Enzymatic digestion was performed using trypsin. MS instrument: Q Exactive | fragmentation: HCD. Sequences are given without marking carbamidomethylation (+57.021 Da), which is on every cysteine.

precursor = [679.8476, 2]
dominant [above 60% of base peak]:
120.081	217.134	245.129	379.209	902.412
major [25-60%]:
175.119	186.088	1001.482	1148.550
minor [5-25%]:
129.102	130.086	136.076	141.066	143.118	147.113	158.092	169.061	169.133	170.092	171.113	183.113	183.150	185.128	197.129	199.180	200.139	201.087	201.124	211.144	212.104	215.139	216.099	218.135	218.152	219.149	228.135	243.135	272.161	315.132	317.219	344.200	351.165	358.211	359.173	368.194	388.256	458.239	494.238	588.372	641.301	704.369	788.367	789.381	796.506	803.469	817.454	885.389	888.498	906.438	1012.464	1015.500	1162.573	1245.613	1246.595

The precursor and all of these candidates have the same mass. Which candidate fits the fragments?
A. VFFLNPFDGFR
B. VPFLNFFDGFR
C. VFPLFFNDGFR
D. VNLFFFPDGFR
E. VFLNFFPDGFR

B (VPFLNFFDGFR). Matched b and y fragment ions: 4 for A, 10 for B, 6 for C, 3 for D and 3 for E.

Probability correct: 0.99
Identified fragments: 120.081: immonium F | 158.092: y1-NH3 | 169.133: a2 | 175.119: y1 | 197.129: b2 | 344.200: b3 | 358.211: int(PFL) | 379.209: y3 | 494.238: y4 | 641.301: y5 | 788.367: y6 | 885.389: y7-NH3 | 902.412: y7 | 1015.500: y8 | 1162.573: y9